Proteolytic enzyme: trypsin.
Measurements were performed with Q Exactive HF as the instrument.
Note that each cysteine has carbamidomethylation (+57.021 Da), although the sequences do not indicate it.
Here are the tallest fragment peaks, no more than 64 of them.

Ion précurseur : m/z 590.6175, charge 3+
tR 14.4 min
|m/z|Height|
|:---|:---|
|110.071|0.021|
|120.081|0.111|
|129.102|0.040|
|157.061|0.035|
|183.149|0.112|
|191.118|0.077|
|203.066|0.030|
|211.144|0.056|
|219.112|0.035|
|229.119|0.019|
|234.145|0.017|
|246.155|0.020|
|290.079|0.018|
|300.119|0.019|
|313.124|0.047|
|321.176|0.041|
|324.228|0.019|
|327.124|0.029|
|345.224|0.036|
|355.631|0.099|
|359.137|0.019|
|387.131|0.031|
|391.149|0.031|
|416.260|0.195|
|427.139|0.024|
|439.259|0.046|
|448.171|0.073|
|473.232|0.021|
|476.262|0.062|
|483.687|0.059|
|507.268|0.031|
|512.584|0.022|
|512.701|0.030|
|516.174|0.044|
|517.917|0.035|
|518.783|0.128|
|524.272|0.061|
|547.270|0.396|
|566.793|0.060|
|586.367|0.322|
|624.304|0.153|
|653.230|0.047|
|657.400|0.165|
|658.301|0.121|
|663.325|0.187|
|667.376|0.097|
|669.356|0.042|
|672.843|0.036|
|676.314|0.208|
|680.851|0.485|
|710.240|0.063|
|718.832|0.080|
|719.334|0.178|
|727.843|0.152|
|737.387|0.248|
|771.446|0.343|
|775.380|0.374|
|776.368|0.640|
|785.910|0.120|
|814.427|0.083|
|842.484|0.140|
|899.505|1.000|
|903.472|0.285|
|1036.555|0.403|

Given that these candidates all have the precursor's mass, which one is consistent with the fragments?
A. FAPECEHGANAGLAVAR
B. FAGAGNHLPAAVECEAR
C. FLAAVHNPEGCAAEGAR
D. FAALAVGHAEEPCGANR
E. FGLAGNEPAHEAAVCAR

A, namely FAPECEHGANAGLAVAR.

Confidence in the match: 0.99
Interpreted peaks:
ion	m/z
immonium H	110.071
immonium F	120.081
a2	191.118
b2	219.112
y2	246.155
internal-EC	290.079
y3	345.224
internal-PEC	387.131
y4	416.260
internal-CEH	427.139
internal-PECE	516.174
y15 3+	517.917
y11 2+	518.783
y6	586.367
internal-PECEH	653.230
y7	657.400
y13 2+	663.325
y14-H2O 2+	718.832
y14-NH3 2+	719.334
y14 2+	727.843
y8	771.446
y15 2+	776.368
y9	842.484
y10	899.505
y11	1036.555